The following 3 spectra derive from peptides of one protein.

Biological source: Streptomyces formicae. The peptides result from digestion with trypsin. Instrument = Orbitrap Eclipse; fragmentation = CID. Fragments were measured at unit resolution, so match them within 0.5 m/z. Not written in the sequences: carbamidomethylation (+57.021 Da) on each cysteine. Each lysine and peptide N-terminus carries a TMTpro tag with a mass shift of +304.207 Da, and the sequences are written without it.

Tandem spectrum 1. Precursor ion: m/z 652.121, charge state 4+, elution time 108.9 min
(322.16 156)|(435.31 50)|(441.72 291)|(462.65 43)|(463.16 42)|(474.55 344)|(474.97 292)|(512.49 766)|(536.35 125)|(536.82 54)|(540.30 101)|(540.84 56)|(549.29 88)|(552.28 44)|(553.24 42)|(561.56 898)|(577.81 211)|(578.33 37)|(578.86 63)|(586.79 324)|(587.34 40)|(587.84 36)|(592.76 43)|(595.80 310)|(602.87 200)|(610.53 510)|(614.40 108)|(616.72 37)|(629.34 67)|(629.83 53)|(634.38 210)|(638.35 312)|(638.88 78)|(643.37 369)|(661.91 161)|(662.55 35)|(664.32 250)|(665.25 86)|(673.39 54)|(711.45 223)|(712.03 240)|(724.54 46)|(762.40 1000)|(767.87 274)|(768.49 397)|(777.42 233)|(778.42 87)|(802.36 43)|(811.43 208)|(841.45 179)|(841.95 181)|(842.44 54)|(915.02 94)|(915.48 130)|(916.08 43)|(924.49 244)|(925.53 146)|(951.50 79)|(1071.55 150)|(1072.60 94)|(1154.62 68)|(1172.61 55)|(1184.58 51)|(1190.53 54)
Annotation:
* 322.16 = y2
* 435.31 = y3
* 549.29 = y4
* 664.32 = y5
* 777.42 = y6
* 924.49 = y7
* 1071.55 = y8
* 536.35 = y8(2+)
* 1184.58 = y9
* 592.76 = y9(2+)
* 540.30 = b4(2+)
* 661.91 = b6(2+)
* 711.45 = b7(2+)
* 767.87 = b8(2+)
* 841.95 = b9(2+)
* 915.48 = b10(2+)
* 629.34 = b3-18
* 665.25 = y5 iso1
* 778.42 = y6 iso1
* 925.53 = y7 iso1
* 1072.60 = y8 iso1
Ranking:
1. DVQKQDVLFFIDNIFR [confident, 99%]

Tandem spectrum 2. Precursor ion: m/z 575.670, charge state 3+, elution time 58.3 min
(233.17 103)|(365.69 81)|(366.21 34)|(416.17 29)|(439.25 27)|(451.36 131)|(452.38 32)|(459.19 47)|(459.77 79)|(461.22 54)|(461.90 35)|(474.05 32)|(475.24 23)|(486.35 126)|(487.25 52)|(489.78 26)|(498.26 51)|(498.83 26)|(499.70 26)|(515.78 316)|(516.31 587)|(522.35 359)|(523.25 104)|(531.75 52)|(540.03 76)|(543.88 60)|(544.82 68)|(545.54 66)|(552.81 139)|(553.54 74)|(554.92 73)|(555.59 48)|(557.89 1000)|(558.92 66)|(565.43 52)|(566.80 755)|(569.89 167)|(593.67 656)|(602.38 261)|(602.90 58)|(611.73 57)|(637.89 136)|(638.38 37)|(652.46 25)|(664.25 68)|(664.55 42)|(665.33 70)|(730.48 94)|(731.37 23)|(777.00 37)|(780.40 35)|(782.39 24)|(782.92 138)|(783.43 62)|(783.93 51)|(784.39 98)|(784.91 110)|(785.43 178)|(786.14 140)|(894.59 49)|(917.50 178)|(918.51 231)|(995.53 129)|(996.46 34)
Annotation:
* 451.36 = y1
* 522.35 = y2
* 730.48 = y4
* 365.69 = y4(2+)
* 565.43 = b2
* 652.46 = b3
* 780.40 = b4
* 894.59 = b5
* 995.53 = b6
* 498.26 = b6(2+)
* 566.80 = b7(2+)
* 602.38 = b8(2+)
* 557.89 = b7-18(2+)
* 569.89 = p-18(3+)
* 523.25 = y2 iso1
* 731.37 = y4 iso1
* 996.46 = b6 iso1
Ranking:
1. FLSQNTHAAK [confident, 99%]

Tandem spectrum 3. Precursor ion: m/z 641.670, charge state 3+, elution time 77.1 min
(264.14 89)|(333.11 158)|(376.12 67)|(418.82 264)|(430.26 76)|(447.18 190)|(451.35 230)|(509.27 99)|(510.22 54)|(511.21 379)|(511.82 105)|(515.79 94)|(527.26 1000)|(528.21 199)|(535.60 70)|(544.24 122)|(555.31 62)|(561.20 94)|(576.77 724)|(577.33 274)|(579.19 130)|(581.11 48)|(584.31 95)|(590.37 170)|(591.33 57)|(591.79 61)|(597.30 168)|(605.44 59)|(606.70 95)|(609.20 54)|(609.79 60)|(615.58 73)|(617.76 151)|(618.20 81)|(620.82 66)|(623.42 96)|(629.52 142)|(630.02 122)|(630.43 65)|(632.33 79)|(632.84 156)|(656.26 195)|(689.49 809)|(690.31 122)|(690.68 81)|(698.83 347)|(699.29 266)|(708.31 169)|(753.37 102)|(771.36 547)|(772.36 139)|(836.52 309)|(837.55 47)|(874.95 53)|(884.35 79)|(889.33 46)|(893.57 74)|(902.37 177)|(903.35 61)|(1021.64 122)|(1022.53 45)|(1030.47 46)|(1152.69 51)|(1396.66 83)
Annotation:
* 333.11 = y3
* 430.26 = y4
* 527.26 = y5
* 264.14 = y5(2+)
* 656.26 = y6
* 771.36 = y7
* 902.37 = y8
* 1030.47 = y9
* 515.79 = y9(2+)
* 544.24 = y10(2+)
* 617.76 = y11(2+)
* 590.37 = b3
* 689.49 = b4
* 836.52 = b5
* 418.82 = b5(2+)
* 893.57 = b6
* 1021.64 = b7
* 511.21 = b7(2+)
* 1152.69 = b8
* 576.77 = b8(2+)
* 1396.66 = b10
* 698.83 = b10(2+)
* 874.95 = b14(2+)
* 509.27 = y5-18
* 753.37 = y7-18
* 884.35 = y8-18
* 528.21 = y5 iso1
* 591.33 = b3 iso1
* 690.31 = b4 iso1
* 772.36 = y7 iso1
* 837.55 = b5 iso1
* 903.35 = y8 iso1
* 1022.53 = b7 iso1
Ranking:
1. TALVFGQMDEPPGTR [confident, 99%]

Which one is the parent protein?
ATP synthase subunit beta (atpD, A0ABY3WJ22).

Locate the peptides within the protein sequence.
TALVFGQMDEPPGTR (219-233), DVQKQDVLFFIDNIFR (249-264), FLSQNTHAAK (417-426).

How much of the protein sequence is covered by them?
41 of its 480 residues (9%).